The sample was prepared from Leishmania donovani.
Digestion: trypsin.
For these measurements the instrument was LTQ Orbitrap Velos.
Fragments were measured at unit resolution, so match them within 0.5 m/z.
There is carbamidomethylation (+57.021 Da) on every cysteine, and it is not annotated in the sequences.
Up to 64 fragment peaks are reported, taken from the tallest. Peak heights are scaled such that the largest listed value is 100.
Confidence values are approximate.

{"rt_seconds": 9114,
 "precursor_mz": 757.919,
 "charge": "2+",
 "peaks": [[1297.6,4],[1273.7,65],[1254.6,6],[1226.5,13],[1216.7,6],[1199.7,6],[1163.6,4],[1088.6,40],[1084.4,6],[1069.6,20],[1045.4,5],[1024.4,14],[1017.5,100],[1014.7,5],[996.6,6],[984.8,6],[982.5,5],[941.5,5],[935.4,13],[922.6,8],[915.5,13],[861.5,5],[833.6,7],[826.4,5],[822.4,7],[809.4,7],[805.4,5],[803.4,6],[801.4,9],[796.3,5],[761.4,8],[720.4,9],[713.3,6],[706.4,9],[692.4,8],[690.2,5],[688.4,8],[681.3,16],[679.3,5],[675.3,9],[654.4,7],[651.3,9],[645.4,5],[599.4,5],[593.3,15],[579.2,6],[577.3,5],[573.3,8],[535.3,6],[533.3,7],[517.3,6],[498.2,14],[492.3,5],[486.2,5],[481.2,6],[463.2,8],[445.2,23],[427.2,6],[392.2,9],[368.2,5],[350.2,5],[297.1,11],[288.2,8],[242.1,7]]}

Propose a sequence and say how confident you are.
IQGQAPDVIFDLAK
ID confidence: confident
Other possibilities: none found

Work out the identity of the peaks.
1017.5 -> y9; 1273.7 -> y12; 1088.6 -> y10; 1069.6 -> b10; 593.3 -> y5; 498.2 -> b5; 706.4 -> y6; 922.6 -> b9; 688.4 -> y6-H2O; 242.1 -> b2; 809.4 -> b8; 427.2 -> b4; 481.2 -> b5-NH3; 1216.7 -> y11; 577.3 -> b6-H2O; 805.4 -> y7; 1297.6 -> b12

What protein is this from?
Aspartate aminotransferase (asat, Q2PD75), residues 16 to 29 (not unique: other genes encoding it, 11).